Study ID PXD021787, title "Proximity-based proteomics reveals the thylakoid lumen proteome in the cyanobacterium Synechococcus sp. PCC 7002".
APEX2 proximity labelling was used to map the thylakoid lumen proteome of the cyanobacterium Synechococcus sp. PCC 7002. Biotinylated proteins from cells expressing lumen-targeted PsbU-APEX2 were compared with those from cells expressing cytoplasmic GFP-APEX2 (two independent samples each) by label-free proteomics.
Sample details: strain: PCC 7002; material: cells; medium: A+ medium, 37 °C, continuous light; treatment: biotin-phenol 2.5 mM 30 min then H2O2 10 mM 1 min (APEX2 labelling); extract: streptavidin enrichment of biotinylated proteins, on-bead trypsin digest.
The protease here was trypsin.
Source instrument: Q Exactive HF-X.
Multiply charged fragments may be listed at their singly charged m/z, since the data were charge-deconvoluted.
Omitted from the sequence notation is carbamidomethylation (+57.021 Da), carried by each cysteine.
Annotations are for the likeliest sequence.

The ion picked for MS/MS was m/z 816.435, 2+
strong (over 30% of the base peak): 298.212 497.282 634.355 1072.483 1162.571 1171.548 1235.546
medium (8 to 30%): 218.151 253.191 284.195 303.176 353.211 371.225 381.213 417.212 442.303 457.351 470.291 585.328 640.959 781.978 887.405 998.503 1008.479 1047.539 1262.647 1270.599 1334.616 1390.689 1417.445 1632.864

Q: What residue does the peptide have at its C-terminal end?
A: Residue: lysine (K).

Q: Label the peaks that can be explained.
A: 218.15 y2 +AK, 381.21 y3 +Y, 634.36 y6 +PGV, 1047.54 y10, 1162.57 y11 +N[Deamidated], 1390.69 y13 +EV, 371.23 b3 +KIE, 470.29 b4 +V, 585.33 b5 +N[Deamidated], 998.50 b9, 442.30 a4, 417.21 int(PGVY)

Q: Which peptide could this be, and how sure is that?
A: KIEVN[Deamidated]GDLQPGVYAK
Posterior probability: 99%
Not ruled out: none found

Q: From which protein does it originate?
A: 3-isopropylmalate dehydratase large subunit (leuC, B1XLQ6, Picosynechococcus sp.), residues 168 to 182.